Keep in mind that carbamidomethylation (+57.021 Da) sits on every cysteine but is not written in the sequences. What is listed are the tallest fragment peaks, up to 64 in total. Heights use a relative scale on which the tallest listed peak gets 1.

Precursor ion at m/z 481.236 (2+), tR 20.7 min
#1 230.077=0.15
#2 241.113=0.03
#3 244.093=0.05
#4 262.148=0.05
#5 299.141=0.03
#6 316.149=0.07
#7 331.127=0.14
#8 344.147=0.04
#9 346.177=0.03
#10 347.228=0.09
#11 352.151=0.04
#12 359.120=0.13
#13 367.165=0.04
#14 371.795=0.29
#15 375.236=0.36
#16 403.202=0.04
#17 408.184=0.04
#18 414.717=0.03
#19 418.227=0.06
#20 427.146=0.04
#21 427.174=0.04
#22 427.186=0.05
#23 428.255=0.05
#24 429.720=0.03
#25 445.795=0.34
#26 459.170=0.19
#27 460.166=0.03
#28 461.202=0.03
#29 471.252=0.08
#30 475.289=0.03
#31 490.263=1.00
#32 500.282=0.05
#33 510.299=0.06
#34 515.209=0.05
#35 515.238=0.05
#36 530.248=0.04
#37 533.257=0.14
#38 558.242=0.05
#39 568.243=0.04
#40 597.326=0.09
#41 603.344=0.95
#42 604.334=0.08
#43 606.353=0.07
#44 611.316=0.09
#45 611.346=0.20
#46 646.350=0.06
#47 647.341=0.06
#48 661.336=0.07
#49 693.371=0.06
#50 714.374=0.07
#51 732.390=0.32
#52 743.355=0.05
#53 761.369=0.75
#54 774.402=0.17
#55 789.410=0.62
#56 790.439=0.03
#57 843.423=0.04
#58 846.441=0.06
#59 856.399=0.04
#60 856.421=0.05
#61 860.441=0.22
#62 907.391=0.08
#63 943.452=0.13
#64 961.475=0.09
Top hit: DGGELDLSR
Estimated probability: 99%
Other possibilities: none in contention
Modifications: none; Elemental formula: C38H64N12O17; Explained intensity: 47%; Cleavages seen: 7 of 8; Taxon: Brucella abortus; Precursor neutral mass: 960.457 Da
Fragment annotation: 230.077 b3 | 244.093 int. GGE | 262.148 y2 | 316.149 int. DLS | 331.127 a4 | 359.120 b4 | 375.236 y3 | 414.717 y8-H2O^2 | 490.263 y4 | 603.344 y5 | 714.374 y6-H2O | 732.390 y6 | 789.410 y7 | 846.441 y8

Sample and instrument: The analysed material came from Brucella abortus. Sample details: material: cell lysate; extract: Strep-tag affinity pull-down of MpcA (MagStrep XT beads). Proteolysis: trypsin. Run on timsTOF Pro.